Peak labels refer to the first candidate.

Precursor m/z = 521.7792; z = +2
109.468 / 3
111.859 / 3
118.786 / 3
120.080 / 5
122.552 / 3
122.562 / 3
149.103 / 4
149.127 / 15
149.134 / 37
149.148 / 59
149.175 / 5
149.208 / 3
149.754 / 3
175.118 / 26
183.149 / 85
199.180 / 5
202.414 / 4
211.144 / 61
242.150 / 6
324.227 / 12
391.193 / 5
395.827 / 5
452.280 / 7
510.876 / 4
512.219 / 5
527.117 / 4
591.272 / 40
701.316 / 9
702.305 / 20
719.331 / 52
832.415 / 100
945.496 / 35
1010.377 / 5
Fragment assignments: y1+ at 175.118; a2+ at 183.149; b2+ at 211.144; int. LQ at 242.150; b3+ at 324.227; y3+ at 391.193; b4+ at 452.280; y5+ at 591.272; y6-H2O+ at 701.316; y6-NH3+ at 702.305; y6+ at 719.331; y7+ at 832.415; y8+ at 945.496
Best match: PLLQAETDR, probability 99%
Modifications: none; Monoisotopic mass: 1041.5455 Da; Cleavages seen: 6 of 8; From protein: NADH dehydrogenase [ubiquinone] 1 alpha subcomplex subunit 13 (NDUFA13, Q9P0J0); Position in protein: 73-81; Neutral mass: 1041.544 Da; Specificity: one end was not made by the enzyme; Residues the ladder does not order: A5-E6, T7-D8

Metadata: The biological source of the sample is Homo sapiens. Recorded for this sample: material: retinal pigment epithelium, organelle-enriched fraction; clinical group: early AMD (Minnesota Grading System stage 2). Peptides were produced with trypsin as the protease. Tandem mass spectra were obtained on Orbitrap Fusion Lumos.